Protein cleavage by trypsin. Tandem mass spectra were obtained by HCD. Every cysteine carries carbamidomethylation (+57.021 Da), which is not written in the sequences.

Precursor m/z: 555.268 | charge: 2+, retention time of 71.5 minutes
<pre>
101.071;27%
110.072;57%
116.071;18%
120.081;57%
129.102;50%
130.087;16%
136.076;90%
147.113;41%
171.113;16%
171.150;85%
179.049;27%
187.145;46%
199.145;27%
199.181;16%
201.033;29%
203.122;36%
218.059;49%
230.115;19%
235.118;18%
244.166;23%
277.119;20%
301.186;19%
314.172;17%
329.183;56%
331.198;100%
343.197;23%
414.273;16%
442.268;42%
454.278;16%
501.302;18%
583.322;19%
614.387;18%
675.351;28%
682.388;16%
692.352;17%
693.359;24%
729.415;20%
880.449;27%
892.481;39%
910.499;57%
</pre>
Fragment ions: 147.113 is y1 +K, 331.198 is y3 +PS, 501.302 is y5 +GL, 614.387 is y6 +I, 729.415 is y7 +D, 892.481 is y8 +Y, 218.059 is b2 +GC, 129.102 is y1-H2O, 130.087 is y1-NH3, 314.172 is y3-NH3, 136.076 is Imm-Y
Sequence: GCYDIGLPSK (99%)
PTMs: only the fixed ones
Chemical formula: C48H76N12O16S
Share of listed intensity explained: 34%
Observed mass: 1108.521 Da
Residues whose order the peaks leave open: G1-C2, G6-L7, P8-S9